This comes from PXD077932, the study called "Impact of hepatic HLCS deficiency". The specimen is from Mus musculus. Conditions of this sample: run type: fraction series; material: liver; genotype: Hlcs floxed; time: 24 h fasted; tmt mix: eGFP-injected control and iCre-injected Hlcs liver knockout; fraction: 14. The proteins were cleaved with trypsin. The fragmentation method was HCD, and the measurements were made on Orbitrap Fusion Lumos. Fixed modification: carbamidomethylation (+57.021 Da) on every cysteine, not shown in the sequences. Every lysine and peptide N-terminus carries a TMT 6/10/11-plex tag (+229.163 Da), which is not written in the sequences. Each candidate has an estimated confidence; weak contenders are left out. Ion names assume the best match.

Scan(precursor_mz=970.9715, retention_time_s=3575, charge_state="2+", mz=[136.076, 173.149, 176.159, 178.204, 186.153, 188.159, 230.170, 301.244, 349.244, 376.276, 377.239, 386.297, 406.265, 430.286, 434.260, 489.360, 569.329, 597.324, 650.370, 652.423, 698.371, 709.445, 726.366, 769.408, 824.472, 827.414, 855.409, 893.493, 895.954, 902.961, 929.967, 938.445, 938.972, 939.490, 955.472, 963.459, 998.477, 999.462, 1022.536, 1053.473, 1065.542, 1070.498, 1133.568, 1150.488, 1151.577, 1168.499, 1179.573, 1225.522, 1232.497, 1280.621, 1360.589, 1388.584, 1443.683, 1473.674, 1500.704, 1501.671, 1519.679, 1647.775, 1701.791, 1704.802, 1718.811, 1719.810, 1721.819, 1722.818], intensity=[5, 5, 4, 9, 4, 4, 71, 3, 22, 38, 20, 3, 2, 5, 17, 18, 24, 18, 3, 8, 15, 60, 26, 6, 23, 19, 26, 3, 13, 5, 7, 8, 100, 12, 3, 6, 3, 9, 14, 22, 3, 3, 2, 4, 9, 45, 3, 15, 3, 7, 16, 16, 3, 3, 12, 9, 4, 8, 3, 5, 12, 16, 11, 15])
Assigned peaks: 136.076 -> imm Y; 230.170 -> cleaved tag; 349.244 -> a1; 376.276 -> y1; 377.239 -> b1; 406.265 -> a2; 434.260 -> b2; 489.360 -> y2; 569.329 -> a3; 597.324 -> b3; 652.423 -> y3; 698.371 -> a4; 709.445 -> y4; 726.366 -> b4; 824.472 -> y5; 827.414 -> a5; 855.409 -> b5; 938.445 -> b6-CH4SO; 938.972 -> parent-CH4SO++; 939.490 -> y6; 1022.536 -> y7-CH4SO; 1053.473 -> b7-CH4SO; 1151.577 -> y8-CH4SO; 1168.499 -> b8-CH4SO; 1225.522 -> b9-CH4SO; 1232.497 -> b8; 1280.621 -> y9-CH4SO; 1388.584 -> b10-CH4SO; 1443.683 -> y10-CH4SO; 1500.704 -> y11-CH4SO; 1501.671 -> b11-CH4SO
Call: FGYEEM[Oxidation]DN[Deamidated]GYLK - confident, 99%
PTMs: oxidation on M6 and deamidation on N8 | Theoretical neutral mass: 1939.9279 Da | Mass error: +0.3 ppm | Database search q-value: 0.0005 | Neutral mass: 1939.928 Da | Stretches of unproven order: none